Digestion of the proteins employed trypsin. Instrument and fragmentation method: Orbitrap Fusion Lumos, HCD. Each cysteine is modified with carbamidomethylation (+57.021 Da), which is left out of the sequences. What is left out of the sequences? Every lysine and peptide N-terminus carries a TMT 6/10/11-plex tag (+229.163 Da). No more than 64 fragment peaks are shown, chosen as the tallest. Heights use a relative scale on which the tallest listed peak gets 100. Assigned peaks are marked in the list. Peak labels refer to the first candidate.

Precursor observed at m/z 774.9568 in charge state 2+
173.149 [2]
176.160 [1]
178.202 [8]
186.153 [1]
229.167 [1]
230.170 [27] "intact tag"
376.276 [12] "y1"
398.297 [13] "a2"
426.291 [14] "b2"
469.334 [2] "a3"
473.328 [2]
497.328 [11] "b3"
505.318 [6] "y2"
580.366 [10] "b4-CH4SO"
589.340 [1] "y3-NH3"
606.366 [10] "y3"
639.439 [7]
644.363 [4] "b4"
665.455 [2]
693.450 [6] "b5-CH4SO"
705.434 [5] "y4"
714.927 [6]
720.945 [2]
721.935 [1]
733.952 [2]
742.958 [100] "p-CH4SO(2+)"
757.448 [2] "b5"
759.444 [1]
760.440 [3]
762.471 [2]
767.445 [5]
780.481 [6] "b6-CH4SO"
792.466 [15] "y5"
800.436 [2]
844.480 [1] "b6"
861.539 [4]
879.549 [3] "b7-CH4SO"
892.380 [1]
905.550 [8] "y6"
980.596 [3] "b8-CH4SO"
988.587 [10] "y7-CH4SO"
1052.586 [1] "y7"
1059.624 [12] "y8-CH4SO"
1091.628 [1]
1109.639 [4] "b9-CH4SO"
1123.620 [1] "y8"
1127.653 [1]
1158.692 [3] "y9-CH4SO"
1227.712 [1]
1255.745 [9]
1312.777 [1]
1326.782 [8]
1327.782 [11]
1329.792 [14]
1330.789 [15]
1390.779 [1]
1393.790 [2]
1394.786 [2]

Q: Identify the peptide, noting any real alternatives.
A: PVAM[Oxidation]ISVTEK - almost certain, 99%